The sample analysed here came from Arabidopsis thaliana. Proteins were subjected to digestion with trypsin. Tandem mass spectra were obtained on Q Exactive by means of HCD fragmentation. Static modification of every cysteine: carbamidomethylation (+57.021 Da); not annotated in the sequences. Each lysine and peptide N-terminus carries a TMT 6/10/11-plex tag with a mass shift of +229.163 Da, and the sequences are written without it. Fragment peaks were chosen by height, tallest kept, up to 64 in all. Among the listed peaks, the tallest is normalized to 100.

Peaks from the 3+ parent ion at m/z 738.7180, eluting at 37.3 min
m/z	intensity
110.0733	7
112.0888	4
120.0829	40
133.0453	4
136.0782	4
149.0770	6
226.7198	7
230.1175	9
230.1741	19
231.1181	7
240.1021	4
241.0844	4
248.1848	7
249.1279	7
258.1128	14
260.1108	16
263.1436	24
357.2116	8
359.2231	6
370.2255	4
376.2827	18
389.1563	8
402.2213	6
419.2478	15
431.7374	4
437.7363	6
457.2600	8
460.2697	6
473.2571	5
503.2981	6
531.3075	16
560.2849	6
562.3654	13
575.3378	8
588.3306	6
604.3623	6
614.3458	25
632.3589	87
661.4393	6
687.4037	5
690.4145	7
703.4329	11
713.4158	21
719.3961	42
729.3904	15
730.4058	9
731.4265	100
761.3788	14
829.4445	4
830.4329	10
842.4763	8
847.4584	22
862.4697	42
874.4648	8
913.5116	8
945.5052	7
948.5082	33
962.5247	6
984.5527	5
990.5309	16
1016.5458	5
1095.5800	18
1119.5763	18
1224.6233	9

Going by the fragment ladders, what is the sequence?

With m/z 738.7180 and charge 3+, the precursor has a neutral mass of 2213.132 Da.

y ions, from the C-terminus, starting at water plus a proton (19.018):
y2 263.1436: +244.1258 = a gap consistent with F + P, or L/I + M
y3 419.2478: +156.1042 = R
y? 575.3378: +156.0900 = a gap consistent with R, or G + V
y? 719.3961: +144.0583 = a gap consistent with G + S
y? 847.4584: +128.0623 = Q
y? 948.5082: +101.0498 = T
y? 1095.5800: +147.0718 = F
y? 1224.6233: +129.0433 = E
From the last y ion up to MH+: 989.52 = an unassigned stretch

b series read N-terminus first; origin at a proton (1.007):
b1 359.2231: +358.2158 = E with the terminal +229.16
b2 460.2697: +101.0466 = T
b3 531.3075: +71.0378 = A
b4 632.3589: +101.0514 = T
b5 731.4265: +99.0676 = V
b6 862.4697: +131.0432 = M
b7 990.5309: +128.0612 = Q
b8 1119.5763: +129.0454 = E

These singly charged ions give only part of the sequence: ETATVMQEFTQ[144.0583][156.0900]R[244.1258].

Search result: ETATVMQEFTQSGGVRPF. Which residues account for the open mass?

Gap 144.0583 -> SG (144.053)
Gap 156.0900 -> GV (156.090)
Gap 244.1258 -> PF (244.121)
Its calculated mass is 2213.099 Da, and the precursor gives 2213.132.

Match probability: 0.98
Peak labels:
y(2): 263.1436
y(3): 419.2478
y(5): 575.3378
y(7): 719.3961
y(8): 847.4584
y(9): 948.5082
y(10): 1095.5800
y(11): 1224.6233
b(1): 359.2231
b(2): 460.2697
b(3): 531.3075
b(4): 632.3589
b(5): 731.4265
b(6): 862.4697
b(7): 990.5309
b(8): 1119.5763
y(3)-NH3: 402.2213
y(8)-H2O: 829.4445
y(8)-NH3: 830.4329
b(4)-H2O: 614.3458
b(5)-H2O: 713.4158
a(4): 604.3623
a(5): 703.4329
a(7): 962.5247
internal TQ: 230.1175
internal VM: 231.1181
internal QE-H2O: 240.1021
internal FT: 249.1279
internal QE: 258.1128
internal MQ: 260.1108
internal GGVR: 370.2255
internal MQE: 389.1563
R-NH3 immonium: 112.0888
F immonium: 120.0829
cleaved tag: 230.1741